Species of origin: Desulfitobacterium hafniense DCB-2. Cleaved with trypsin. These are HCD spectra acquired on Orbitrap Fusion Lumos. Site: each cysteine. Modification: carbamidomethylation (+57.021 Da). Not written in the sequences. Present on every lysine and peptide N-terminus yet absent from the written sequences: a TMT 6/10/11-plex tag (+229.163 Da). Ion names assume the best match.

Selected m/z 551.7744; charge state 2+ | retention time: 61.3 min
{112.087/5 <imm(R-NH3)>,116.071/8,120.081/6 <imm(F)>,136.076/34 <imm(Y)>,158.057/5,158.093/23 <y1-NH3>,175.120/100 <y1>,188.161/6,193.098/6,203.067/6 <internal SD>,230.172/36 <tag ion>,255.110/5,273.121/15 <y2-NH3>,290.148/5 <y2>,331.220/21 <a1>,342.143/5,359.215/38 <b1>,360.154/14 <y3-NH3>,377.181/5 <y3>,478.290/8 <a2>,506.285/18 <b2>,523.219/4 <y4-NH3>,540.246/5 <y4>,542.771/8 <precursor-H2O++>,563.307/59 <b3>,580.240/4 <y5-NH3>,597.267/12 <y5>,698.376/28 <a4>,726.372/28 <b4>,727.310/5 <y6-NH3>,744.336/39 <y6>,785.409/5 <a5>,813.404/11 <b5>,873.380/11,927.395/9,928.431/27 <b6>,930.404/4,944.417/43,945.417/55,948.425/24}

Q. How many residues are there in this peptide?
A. A total of 7 residues.

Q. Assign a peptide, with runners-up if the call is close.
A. EFGYSDR - almost certain

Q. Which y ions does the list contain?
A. y1, y2, y3, y4, y5 and y6.